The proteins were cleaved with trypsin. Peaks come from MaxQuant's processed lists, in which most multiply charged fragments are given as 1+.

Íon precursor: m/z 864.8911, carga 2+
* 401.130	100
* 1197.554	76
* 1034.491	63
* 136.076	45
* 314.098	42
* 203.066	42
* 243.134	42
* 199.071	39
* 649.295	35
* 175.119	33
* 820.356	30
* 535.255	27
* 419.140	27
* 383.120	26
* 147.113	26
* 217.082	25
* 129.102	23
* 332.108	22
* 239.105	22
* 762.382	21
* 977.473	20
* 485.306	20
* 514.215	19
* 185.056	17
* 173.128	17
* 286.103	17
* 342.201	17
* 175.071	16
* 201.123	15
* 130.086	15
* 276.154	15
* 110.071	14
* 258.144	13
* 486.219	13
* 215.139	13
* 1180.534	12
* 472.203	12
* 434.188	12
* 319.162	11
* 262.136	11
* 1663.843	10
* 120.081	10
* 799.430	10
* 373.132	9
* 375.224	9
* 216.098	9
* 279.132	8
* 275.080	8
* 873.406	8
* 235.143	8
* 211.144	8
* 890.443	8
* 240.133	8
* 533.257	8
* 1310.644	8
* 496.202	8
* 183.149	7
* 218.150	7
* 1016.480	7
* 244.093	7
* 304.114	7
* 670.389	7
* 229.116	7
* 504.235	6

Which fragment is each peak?
129.102 is y1-H2O, 130.086 is y1-NH3, 136.076 is imm(Y), 147.113 is y1, 173.128 is internal SI-CO, 175.071 is a2, 185.056 is b2-H2O, 199.071 is internal SE-H2O, 201.123 is internal SI, 203.066 is b2, 216.098 is internal SQ, 217.082 is internal SE, 229.116 is internal VE, 258.144 is y2-H2O, 275.080 is internal NC[+57.0215], 276.154 is y2, 304.114 is a3, 314.098 is b3-H2O, 332.108 is b3, 375.224 is y3, 401.130 is b4-H2O, 419.140 is b4, 514.215 is b5-H2O, 535.255 is y4, 649.295 is y5, 762.382 is y6, 873.406 is y7-NH3, 890.443 is y7, 977.473 is y8, 1016.480 is y9-H2O, 1034.491 is y9, 1180.534 is y10-NH3, 1197.554 is y10, 1310.644 is y11

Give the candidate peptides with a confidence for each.
DSESIYGSQLNC[+57.0215]VEK, 0.99

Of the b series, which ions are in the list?
b2, b3 and b4.